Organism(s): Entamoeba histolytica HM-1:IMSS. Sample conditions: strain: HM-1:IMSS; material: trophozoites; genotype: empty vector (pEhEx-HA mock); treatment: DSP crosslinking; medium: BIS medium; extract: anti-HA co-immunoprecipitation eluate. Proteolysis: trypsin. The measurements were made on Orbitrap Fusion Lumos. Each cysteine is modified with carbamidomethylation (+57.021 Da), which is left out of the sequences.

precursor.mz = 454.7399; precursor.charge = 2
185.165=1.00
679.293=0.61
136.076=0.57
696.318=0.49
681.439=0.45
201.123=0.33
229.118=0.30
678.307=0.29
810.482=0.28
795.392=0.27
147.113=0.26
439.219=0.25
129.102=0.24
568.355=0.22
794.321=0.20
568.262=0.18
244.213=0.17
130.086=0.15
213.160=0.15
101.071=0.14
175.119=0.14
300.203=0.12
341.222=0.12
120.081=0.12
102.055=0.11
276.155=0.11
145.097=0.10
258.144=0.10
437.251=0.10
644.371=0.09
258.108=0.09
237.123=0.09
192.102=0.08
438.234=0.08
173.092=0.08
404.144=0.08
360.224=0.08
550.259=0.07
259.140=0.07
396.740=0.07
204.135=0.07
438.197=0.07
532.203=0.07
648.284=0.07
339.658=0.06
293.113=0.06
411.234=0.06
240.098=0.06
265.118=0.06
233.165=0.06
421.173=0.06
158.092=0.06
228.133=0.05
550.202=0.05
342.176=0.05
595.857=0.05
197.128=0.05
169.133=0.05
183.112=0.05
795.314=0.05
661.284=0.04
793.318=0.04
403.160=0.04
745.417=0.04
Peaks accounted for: {"Imm-Q": 101.071, "Imm-E": 102.055, "y1-H2O": 129.102, "y1-NH3": 130.086, "Imm-Y": 136.076, "y1": 147.113, "a2": 185.165, "b2": 213.160, "internal VQ": 228.133, "internal QE-H2O": 240.098, "internal QE": 258.108, "y2-H2O": 258.144, "internal EY-CO": 265.118, "y2": 276.155, "internal EY": 293.113, "y5-H2O 2+": 339.658, "b3": 341.222, "internal QEY-H2O": 403.160, "internal QEY": 421.173, "y3": 439.219, "y4": 568.262, "y5-H2O": 678.307, "y5-NH3": 679.293, "y5": 696.318, "y6": 795.392}
Proposed peptide: LVQEYEK
Confidence: 0.99
Chemical formula: C41H65N9O14; Calculated monoisotopic mass: 907.4651 Da; Precursor mass error: +0.2 ppm; Matched intensity: 57%; Cleavages seen: 6 of 6; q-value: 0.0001; Taxon: Entamoeba histolytica; Neutral mass: 907.465 Da; Residues whose order the peaks leave open: none